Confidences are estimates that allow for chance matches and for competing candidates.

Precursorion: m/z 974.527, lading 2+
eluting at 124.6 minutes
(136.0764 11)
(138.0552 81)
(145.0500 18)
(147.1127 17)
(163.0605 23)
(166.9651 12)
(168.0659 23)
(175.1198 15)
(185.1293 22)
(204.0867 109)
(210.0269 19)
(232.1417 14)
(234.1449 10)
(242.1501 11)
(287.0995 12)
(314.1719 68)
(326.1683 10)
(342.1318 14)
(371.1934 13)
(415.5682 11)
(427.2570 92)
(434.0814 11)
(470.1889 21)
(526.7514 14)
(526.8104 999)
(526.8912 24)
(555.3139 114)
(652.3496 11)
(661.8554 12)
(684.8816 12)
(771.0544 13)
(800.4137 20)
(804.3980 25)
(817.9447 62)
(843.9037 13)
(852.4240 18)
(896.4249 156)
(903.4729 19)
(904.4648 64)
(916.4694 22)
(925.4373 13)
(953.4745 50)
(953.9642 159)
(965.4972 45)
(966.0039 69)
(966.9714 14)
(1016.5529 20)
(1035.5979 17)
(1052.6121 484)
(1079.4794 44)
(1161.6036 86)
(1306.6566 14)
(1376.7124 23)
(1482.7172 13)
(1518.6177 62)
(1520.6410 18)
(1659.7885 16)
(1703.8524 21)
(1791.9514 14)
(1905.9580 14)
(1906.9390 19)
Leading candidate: AIELQPEDPRGHFLLGR, 0.90
Modifications: none
Elemental formula: C87H138N26O25
Share of listed intensity explained: 59%
Cleavages seen: 7 of 16
Species: Mus musculus
Observed mass: 1947.039 Da
Order taken from the database: A1-I2, P6-D8, P9-L15
Peaks accounted for:
175.12	y1
185.13	b2
232.14	y2
242.15	int(LQ)
314.17	b3
342.13	int(PED)
371.19	int(ELQ)
427.26	b4
470.19	int(QPED)
526.81	y9²⁺
555.31	b5
817.94	y14²⁺
966.00	prec-NH3²⁺
1035.60	y9-NH3
1052.61	y9
1376.71	y12-NH3

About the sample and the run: Origin (species): Mus musculus. Recorded for this sample: material: primary hepatocytes; genotype: liver-specific Cluh knockout. Digest: trypsin. Run on Q Exactive, fragmented with HCD.